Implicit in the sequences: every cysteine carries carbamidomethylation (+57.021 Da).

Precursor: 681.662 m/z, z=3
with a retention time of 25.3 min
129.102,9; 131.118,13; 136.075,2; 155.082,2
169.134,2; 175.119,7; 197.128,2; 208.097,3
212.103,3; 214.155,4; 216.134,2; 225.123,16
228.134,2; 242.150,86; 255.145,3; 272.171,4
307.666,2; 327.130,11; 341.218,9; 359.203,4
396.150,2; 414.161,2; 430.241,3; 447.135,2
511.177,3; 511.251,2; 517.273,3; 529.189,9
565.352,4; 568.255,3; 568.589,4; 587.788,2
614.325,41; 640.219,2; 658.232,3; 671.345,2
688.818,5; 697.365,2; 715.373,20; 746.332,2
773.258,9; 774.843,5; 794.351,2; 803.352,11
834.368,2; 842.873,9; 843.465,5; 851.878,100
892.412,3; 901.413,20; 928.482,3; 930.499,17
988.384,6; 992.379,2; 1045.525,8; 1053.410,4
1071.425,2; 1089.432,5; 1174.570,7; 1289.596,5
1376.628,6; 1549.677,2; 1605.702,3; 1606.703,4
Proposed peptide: LQVPGGDSDEDSKTPSASPR
Confidence in the match: 99%
Chemical formula: C83H135N25O35
Matched intensity: 84%
Bonds covered: 18 of 19
Protein: Obscurin (OBSCN, Q5VST9)
Organism: Homo sapiens
Precursor neutral mass: 2041.964 Da
Fragment annotation: 851.88 (y17++), 242.15 (b2), 614.33 (y6), 715.37 (y7), 901.41 (y18++), 930.50 (y9), 225.12 (b2-NH3), 327.13 (internal-PGGD), 803.35 (y16++), 341.22 (b3), 529.19 (internal-PGGDSD), 1045.53 (y10), 175.12 (y1), 1174.57 (y11), 1376.63 (y13), 688.82 (y13++), 843.47 (y8), 774.84 (y15++), 1289.60 (y12), 568.59 (y17+++ 13C), 272.17 (y2), 359.20 (y3), 1606.70 (y16 13C), 214.16 (a2), 1605.70 (y16), 517.27 (y5), 568.26 (y17+++), 430.24 (y4), 892.41 (y18-H2O++), 255.15 (y2-NH3), 212.10 (internal-PGG), 155.08 (internal-PG), 414.16 (internal-PGGDS), 746.33 (y14++), 307.67 (y6++), 216.13 (internal-SK), 228.13 (internal-QV), 197.13 (internal-VP), 697.37 (y7-H2O), 169.13 (internal-VP-CO), 794.35 (y16-H2O++), 834.37 (b17-NH3++), 447.14 (internal-DSDE), 587.79 (y11++)

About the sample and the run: The origin of the sample is Homo sapiens. Recorded for this sample: clinical group: histologically normal; time: fetal; material: heart; extract: basic reversed-phase peptide fractionation; method: basic reversed-phase fractionation, LTQ Orbitrap Elite; fraction: 08. Digestion protease: trypsin. Ions fragmented via HCD.